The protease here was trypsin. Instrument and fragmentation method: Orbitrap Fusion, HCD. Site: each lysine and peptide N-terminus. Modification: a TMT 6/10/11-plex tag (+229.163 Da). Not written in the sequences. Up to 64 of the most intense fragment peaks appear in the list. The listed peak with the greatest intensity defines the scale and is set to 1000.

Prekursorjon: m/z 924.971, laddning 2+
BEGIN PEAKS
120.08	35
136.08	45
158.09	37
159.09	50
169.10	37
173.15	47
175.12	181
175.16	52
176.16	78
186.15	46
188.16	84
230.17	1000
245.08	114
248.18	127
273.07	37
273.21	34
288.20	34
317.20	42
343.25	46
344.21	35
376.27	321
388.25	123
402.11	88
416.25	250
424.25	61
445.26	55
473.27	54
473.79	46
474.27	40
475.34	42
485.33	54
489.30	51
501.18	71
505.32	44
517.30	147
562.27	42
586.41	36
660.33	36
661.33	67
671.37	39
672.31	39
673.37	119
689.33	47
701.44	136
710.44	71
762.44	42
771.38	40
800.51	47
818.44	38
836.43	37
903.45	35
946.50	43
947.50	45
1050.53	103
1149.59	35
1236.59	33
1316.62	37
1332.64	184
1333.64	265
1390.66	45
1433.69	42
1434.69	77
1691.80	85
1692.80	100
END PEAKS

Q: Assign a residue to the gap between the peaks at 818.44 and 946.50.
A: The gap equals 128.06 and corresponds to glutamine (Q), which has a residue mass of 128.06.

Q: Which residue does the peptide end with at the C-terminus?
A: Arginine (R)

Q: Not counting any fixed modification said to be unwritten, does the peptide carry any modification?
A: No, nothing to report.

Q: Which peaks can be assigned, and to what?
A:
- 175.12: y1 +R
- 562.27: y4 +WNS
- 661.33: y5 +V
- 1332.64: y11
- 1433.69: y12 +T
- 416.25: b1 +W
- 517.30: b2 +T
- 671.37: b4 +PG
- 818.44: b5 +F
- 946.50: b6 +Q
- 158.09: y1-NH3
- 388.25: a1
- 489.30: a2
- 672.31: int PGFQQN
- 120.08: F immonium
- 159.09: W immonium
- 230.17: tag ion
- 947.50: b6 iso1
- 1333.64: y11 iso1

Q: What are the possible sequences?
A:
* WTPGFQQNVWNSR	99%

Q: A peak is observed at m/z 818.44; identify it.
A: The ion at m/z 818.44 is b5, corresponding to the first 5 residues (WTPGF), charge 1+.

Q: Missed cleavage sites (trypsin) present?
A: Count: 0.

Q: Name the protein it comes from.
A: CG8768 protein (CG8768, E1UIK7), residues 78 to 90; the same sequence is also encoded elsewhere (other genes: 1).

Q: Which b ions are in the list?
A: b1, b2, b4, b5 and b6.